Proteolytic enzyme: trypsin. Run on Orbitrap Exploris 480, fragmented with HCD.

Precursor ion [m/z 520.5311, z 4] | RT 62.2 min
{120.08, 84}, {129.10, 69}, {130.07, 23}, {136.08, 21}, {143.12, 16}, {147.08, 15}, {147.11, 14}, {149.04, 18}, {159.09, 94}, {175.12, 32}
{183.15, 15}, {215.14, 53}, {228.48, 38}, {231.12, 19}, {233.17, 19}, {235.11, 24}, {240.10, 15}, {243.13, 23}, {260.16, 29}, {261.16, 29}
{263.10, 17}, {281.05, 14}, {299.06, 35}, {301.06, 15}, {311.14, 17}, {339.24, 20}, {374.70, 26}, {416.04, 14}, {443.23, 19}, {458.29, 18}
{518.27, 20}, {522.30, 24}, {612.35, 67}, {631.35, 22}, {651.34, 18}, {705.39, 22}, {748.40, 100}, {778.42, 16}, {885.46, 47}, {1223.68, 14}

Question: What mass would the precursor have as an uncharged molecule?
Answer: Subtract 1.00728 from the m/z and multiply the result by 4: 2078.095 Da.

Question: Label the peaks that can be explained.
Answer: 175.12 = y1, 522.30 = y4, 651.34 = y5, 748.40 = y6, 374.70 = y6++, 885.46 = y7, 443.23 = y7++, 1223.68 = y10, 612.35 = y10++, 705.39 = y11++, 243.13 = b2, 215.14 = a2, 233.17 = int. FI-CO, 235.11 = int. SF, 261.16 = int. FI, 339.24 = int. PLK, 120.08 = immonium F, 159.09 = immonium W

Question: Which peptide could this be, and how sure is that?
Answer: {"LEQAVEWPLKHPESFIR": "99%"}

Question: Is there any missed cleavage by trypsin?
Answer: 1 altogether: after K10.

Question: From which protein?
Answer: ATPase family gene 2 protein homolog A (AFG2A, Q8NB90), residues 639 to 655.

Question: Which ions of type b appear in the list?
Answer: b2.